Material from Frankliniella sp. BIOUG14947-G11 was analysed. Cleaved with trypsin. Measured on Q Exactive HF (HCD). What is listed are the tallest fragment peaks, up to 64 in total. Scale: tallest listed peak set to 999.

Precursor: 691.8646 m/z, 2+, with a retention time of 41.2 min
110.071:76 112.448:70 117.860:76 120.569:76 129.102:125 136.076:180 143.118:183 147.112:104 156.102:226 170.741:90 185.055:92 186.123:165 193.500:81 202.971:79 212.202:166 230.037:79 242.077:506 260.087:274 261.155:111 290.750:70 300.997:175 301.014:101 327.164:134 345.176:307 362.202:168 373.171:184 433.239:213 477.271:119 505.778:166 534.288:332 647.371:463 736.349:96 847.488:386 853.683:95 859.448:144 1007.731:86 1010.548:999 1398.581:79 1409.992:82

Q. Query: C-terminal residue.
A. Lysine [K].

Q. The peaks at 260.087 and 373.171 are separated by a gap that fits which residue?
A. Observed difference: 113.084. Matching residue: leucine or isoleucine (L/I). Residue mass: 113.084.

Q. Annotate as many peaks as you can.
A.
147.112	y1
261.155	y2
362.202	y3
433.239	y4
534.288	y5
647.371	y6
847.488	y7
1010.548	y8
505.778	y8(2+)
260.087	b3
373.171	b4
736.349	b6
129.102	y1-18
345.176	y3-17
185.055	b2-18
242.077	b3-18
477.271	int. IYK(lac)
136.076	immonium Y

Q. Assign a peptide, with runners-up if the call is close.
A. DSGIYK(lac)ITATNK - fairly high

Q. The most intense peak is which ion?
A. Identity of m/z 1010.548: y8 - the last 8 residues (YKITATNK), charge 1+.

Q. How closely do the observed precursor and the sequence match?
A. That is an error of +4.1 ppm, since the calculated m/z is 691.8617.